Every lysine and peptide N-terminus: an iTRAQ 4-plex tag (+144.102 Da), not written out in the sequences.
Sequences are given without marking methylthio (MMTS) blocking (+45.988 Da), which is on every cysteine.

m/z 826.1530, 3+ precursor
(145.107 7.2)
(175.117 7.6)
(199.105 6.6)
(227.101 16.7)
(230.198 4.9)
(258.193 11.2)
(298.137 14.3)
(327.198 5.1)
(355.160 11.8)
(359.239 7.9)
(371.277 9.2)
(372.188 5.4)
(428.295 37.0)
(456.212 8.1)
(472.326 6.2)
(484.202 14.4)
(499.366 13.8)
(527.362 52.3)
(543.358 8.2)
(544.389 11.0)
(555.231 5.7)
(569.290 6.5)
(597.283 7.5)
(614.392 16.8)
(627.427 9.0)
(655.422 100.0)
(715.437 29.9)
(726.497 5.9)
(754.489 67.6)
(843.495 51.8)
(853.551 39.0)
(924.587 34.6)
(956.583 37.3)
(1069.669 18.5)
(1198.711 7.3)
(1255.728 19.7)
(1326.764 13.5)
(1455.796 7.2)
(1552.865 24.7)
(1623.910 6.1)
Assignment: LIGVQVVAPEAGELIQTAALAIR, probability 99%
Modifications: only the fixed ones | Chemical formula: C109[13C]3H194N29[15N]O32 | Calculated monoisotopic mass: 2475.4546 Da | Precursor mass error: -7.1 ppm | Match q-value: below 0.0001 | From protein: Mercuric reductase (merA, P17239) | Neutral mass: 2475.437 Da | Stretches of unproven order: A21-I22
Annotated peaks: 145.107 cleaved tag | 175.117 y1 | 199.105 int(PE-CO) | 227.101 int(PE) | 230.198 a1 | 258.193 b1 | 298.137 int(APE) | 327.198 int(VQV) | 355.160 int(PEAG) | 359.239 y3 | 371.277 b2 | 372.188 int(QTAA) | 428.295 b3 | 472.326 y4 | 484.202 int(PEAGE) | 499.366 a4 | 527.362 b4 | 543.358 y5 | 597.283 int(PEAGEL) | 614.392 y6 | 627.427 a5 | 655.422 b5 | 715.437 y7 | 726.497 a6 | 754.489 b6 | 843.495 y8 | 853.551 b7 | 924.587 b8 | 956.583 y9 | 1069.669 y10 | 1198.711 y11 | 1255.728 y12 | 1326.764 y13 | 1455.796 y14 | 1552.865 y15 | 1623.910 y16

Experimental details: The sample was prepared from Acidithiobacillus ferrooxidans ATCC 53993. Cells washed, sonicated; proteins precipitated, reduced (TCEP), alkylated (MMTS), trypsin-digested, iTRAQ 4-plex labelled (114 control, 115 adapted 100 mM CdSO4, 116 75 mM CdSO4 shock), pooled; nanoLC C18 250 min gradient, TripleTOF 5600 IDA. Sample details: strain: ATCC 53993; material: cells; itraq mix: control (114), adapted to 100 mM CdSO4 (115), 60 min shock in 75 mM CdSO4 (116). The sample was digested using trypsin. Source instrument: TripleTOF 5600.